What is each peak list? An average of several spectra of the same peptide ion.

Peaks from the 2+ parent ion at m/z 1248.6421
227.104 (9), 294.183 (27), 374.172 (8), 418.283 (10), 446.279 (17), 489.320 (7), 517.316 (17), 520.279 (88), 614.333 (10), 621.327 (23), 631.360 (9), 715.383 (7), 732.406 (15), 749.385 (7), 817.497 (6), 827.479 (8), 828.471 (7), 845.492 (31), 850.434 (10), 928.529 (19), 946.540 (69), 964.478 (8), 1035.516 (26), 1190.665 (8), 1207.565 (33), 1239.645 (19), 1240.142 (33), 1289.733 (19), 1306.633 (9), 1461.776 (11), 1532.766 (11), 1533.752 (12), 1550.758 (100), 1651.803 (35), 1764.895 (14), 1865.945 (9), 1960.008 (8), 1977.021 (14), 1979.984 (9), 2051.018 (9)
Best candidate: KGFIANTLTPFVGDANTQTPEFK
Probability correct: 99%
PTMs: none; Formula: C114H174N28O35; Bonds covered: 15 of 22; From protein: Formate dehydrogenase-O major subunit (fdoG, P32176); Residues: 985-1007; Taxon: Escherichia coli
Peak labels:
227.104	int PE
294.183	y2
374.172	int PEF
418.283	a4
446.279	b4
489.320	a5
517.316	b5
520.279	y4
614.333	b6-NH3
621.327	y5
631.360	b6
715.383	b7-NH3
732.406	b7
749.385	y6
817.497	a8
827.479	b8-H2O
828.471	b8-NH3
845.492	b8
850.434	y7
928.529	b9-H2O
946.540	b9
964.478	y8
1035.516	y9
1190.665	b11
1207.565	y11
1239.645	precursor-H2O++
1240.142	precursor-NH3++
1289.733	b12
1306.633	y12
1461.776	b14
1550.758	y14
1651.803	y15
1764.895	y16
1865.945	y17
1977.021	b19
1979.984	y18
2051.018	y19

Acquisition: Species sampled: Escherichia coli. The spectra were recorded with HCD fragmentation.